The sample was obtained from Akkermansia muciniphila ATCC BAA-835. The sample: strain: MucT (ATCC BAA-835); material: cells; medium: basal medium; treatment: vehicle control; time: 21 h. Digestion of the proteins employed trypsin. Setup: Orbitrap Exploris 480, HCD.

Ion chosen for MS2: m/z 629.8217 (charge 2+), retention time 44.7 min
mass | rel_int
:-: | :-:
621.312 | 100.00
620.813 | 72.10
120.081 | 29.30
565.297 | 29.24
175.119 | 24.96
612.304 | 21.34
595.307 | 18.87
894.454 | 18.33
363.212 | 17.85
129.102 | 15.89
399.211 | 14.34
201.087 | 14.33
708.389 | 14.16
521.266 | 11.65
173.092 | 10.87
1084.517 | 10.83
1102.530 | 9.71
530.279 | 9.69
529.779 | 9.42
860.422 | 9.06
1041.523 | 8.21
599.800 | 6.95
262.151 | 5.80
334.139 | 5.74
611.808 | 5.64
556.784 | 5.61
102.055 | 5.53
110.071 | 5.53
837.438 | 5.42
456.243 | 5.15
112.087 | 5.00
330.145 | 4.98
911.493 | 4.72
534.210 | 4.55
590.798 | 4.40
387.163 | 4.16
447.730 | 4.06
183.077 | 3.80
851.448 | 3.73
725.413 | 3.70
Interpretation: EAFGEIGRHSR
Confidence in the match: high, 99%
Molecular formula: C53H83N19O17 | Mass error: +5.9 ppm | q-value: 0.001 | Species: Akkermansia muciniphila | Measured neutral mass: 1257.629 Da | Peptide ends: one end was not made by the enzyme | Stretches of unproven order: G4-E5, I6-R8
Identified fragments: 621.312 = precursor-H2O++ isotope; 620.813 = precursor-H2O++; 120.081 = imm. F; 565.297 = y10++; 175.119 = y1; 595.307 = y5-NH3; 894.454 = y8-NH3; 363.212 = y6++; 399.211 = y3; 201.087 = b2; 708.389 = y6-NH3; 521.266 = y9-NH3++; 173.092 = a2; 1084.517 = b10; 530.279 = y9++ isotope; 529.779 = y9++; 860.422 = b8; 1041.523 = y9-NH3; 262.151 = y2; 334.139 = int. FGE; 556.784 = y10-NH3++; 102.055 = a1; 110.071 = imm. H; 837.438 = y7-NH3; 456.243 = y8++; 112.087 = imm. R-NH3; 330.145 = b3-H2O; 387.163 = b4-H2O; 447.730 = y8-NH3++; 183.077 = b2-H2O; 725.413 = y6